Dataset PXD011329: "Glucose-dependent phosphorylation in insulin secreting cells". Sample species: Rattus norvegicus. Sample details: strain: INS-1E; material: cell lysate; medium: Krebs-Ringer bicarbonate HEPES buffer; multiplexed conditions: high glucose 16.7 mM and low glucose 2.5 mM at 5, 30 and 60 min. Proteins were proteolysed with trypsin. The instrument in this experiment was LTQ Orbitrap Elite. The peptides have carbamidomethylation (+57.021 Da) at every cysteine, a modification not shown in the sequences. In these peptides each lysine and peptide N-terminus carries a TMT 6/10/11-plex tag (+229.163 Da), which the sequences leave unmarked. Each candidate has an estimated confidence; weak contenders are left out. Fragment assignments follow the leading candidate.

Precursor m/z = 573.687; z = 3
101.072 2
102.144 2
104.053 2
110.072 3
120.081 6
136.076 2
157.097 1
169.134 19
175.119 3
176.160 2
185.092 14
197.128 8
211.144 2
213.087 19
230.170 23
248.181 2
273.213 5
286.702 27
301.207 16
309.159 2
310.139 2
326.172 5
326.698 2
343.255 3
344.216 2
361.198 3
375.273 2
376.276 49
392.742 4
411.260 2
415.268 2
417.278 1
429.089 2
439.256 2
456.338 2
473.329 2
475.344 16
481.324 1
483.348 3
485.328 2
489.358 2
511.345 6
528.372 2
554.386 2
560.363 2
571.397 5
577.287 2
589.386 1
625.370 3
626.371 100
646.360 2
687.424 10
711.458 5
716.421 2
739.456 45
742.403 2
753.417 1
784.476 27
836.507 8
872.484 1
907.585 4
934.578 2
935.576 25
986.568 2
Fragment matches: 169.134 [internal PV-CO]; 185.092 [internal PD-CO]; 197.128 [internal PV]; 211.144 [internal PL]; 213.087 [internal PD]; 230.170 [tag ion]; 273.213 [a_1]; 286.702 [y_3^2]; 301.207 [b_1]; 310.139 [internal PDP]; 326.172 [internal PLD]; 344.216 [y_4^2]; 376.276 [y_1]; 392.742 [y_5^2]; 439.256 [internal PLDI]; 475.344 [y_2]; 483.348 [a_3]; 511.345 [b_3]; 554.386 [y_3-H2O]; 626.371 [b_4]; 687.424 [y_4]; 711.458 [a_5]; 739.456 [b_5]; 784.476 [y_5]; 836.507 [b_6]; 907.585 [a_7]; 935.576 [b_7]
Best candidate: APLDIPVPDPVK
How sure: almost certain
Formula: C75[13C]8H137N15[15N]2O21 | Calculated monoisotopic mass: 1718.0384 Da | Explained intensity: 85% | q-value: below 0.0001 | Protein: Proteasome activator complex subunit 1 (Psme1, Q63797) | Protein positions: 59-70 | Species: Rattus norvegicus | Neutral mass: 1718.039 Da | Stretches of unproven order: P2-L3